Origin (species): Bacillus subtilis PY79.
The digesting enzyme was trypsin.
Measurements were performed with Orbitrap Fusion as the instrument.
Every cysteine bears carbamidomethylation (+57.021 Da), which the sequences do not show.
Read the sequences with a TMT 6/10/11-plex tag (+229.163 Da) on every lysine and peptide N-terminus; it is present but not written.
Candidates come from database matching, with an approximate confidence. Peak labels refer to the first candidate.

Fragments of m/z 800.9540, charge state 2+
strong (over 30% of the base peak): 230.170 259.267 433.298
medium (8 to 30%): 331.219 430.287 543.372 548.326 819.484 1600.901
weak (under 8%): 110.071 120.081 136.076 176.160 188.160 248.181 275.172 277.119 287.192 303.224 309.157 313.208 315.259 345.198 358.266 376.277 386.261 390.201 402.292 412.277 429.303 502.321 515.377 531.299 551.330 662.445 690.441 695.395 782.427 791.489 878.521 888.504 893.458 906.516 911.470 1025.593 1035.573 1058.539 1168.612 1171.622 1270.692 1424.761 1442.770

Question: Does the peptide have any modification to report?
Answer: Yes. Mods: deamidation on N8.

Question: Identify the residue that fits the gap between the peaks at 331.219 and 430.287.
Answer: A difference of 99.068 is observed; it matches valine (V), residue mass 99.068.

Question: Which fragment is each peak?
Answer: 376.277 = y1+ +K | 433.298 = y2+ +G | 548.326 = y3+ +N(deam) | 695.395 = y4+ +F | 782.427 = y5+ +S | 911.470 = y6+ +E | 1058.539 = y7+ +F | 1171.622 = y8+ +I | 1270.692 = y9+ +V | 331.219 = b1+ +T | 430.287 = b2+ +V | 543.372 = b3+ +I | 690.441 = b4+ +F | 819.484 = b5+ +E | 906.516 = b6+ +S | 1168.612 = b8+ +FN(deam) | 358.266 = y1-H2O+ | 531.299 = y3-NH3+ | 893.458 = y6-H2O+ | 412.277 = b2-H2O+ | 888.504 = b6-H2O+ | 1035.573 = b7-H2O+ | 303.224 = a1+ | 402.292 = a2+ | 515.377 = a3+ | 662.445 = a4+ | 791.489 = a5+ | 878.521 = a6+ | 1600.901 = prec+ | 277.119 = internal-FE | 390.201 = internal-IFE | 120.081 = immonium F | 230.170 = whole tag

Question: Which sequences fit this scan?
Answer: TVIFESFN(deam)GK
Estimated probability: 99%

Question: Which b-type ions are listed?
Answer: b1, b2, b3, b4, b5, b6 and b8.

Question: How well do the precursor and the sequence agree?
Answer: Since the calculated m/z is 800.9530, the error works out to +1.3 ppm.